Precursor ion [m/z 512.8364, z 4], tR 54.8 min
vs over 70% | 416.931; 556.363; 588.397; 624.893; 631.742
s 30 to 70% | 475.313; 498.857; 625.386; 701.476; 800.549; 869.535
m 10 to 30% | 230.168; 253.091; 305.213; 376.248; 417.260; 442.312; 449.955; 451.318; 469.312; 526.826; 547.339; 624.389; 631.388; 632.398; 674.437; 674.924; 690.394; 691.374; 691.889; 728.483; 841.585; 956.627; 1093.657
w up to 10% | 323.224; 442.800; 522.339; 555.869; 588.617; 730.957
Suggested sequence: [TMTpro]-AVILVHDIK[TMTpro]K[TMTpro]
Confidence: confident
Modified residues: a TMTpro tag on the N-terminus, a TMTpro tag on K9 and a TMTpro tag on K10; Chemical formula: C77[13C]21H169N17[15N]6O22; Calculated mass: 2047.3339 Da; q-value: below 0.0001
Fragment ions: 451.32 -> y1; 442.31 -> y2(2+); 498.86 -> y3(2+); 556.36 -> y4(2+); 624.89 -> y5(2+); 416.93 -> y5(3+); 674.44 -> y6(2+); 449.96 -> y6(3+); 730.96 -> y7(2+); 376.25 -> b1; 475.31 -> b2; 588.40 -> b3; 701.48 -> b4; 800.55 -> b5; 469.31 -> b6(2+); 526.83 -> b7(2+); 253.09 -> int HD; 305.21 -> tag ion

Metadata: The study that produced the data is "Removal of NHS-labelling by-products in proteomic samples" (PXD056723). Species in the dataset: Homo sapiens and Bos taurus. Sample conditions: strain: Expi293; material: cell line tryptic peptides; treatment: Tris quench. The peptides result from digestion with trypsin. Acquisition details: instrument Orbitrap Ascend, fragmentation HCD.